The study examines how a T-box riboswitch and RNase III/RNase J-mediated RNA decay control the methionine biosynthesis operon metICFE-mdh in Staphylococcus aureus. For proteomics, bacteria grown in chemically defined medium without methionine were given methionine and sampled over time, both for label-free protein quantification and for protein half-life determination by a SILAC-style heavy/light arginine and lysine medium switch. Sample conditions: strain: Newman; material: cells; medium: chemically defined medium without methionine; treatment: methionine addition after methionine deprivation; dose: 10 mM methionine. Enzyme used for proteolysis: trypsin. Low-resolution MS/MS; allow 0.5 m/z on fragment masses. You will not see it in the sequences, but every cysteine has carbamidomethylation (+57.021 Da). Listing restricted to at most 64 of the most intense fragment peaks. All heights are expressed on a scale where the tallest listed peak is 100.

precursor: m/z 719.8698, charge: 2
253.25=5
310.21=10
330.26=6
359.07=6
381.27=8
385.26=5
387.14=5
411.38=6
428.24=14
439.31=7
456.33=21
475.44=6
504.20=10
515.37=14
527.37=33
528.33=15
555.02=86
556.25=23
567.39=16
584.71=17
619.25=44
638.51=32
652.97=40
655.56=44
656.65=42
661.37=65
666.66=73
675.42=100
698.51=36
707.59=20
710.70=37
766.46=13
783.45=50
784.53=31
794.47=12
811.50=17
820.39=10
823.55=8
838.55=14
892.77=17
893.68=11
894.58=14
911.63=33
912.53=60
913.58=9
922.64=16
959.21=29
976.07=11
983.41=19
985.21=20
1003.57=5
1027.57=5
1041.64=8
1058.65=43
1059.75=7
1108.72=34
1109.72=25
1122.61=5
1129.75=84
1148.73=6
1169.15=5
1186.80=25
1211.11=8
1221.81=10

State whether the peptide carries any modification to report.
No reportable modification.

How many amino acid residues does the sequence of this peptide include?
It contains 13 residues.

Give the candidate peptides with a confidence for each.
VKDLAQQQFAGYA
Est. probability: 0.99

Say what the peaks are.
b10 1129.75
y8 912.53
b7 783.45
b6 655.56
b9 1058.65
precursor-H2O^2 710.70
b5 527.37
b8 911.63
y7 784.53
b11 1186.80
b4 456.33
y9 983.41
b8-NH3 or y8-H2O 894.58
b7-NH3 or y7-H2O 766.46
y3 310.21
y8 iso1 913.58
y4 381.27
b9-NH3 1041.64
b4-NH3 439.31
b9 iso1 1059.75
y2 253.25

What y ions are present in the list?
y2, y3, y4, y7, y8 and y9.